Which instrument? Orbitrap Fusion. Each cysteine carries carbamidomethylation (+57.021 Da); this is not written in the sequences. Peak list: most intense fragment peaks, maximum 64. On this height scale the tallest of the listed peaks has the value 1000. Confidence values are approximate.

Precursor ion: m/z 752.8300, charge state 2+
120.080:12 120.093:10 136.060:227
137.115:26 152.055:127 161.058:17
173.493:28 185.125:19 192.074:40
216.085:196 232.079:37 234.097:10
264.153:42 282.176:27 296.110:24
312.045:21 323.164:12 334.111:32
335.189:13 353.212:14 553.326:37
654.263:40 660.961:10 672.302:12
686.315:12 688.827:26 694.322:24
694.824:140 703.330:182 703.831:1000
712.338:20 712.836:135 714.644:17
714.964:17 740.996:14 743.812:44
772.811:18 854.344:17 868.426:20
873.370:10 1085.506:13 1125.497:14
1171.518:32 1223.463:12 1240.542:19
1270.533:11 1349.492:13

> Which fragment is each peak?
y1+ at 185.125 | y2+ at 282.176 | y3+ at 353.212 | y5+ at 553.326 | y8+ at 868.426 | b2+ at 334.111 | b11+ at 1223.463 | y12-H3PO4+ at 1240.542 | b3-H3PO4+ at 323.164 | b6-H3PO4+ at 654.263 | b8-H3PO4+ at 854.344 | b11-H3PO4+ at 1125.497 | p-H3PO4++ at 703.831 | p-H2O++ at 743.812

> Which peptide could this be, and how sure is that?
{"R(+10)S(ph)SSEDAESLAPR(+10)": "90%", "R(+10)SS(ph)SEDAESLAPR(+10)": "5%"}
Same sequence; the site is what is uncertain.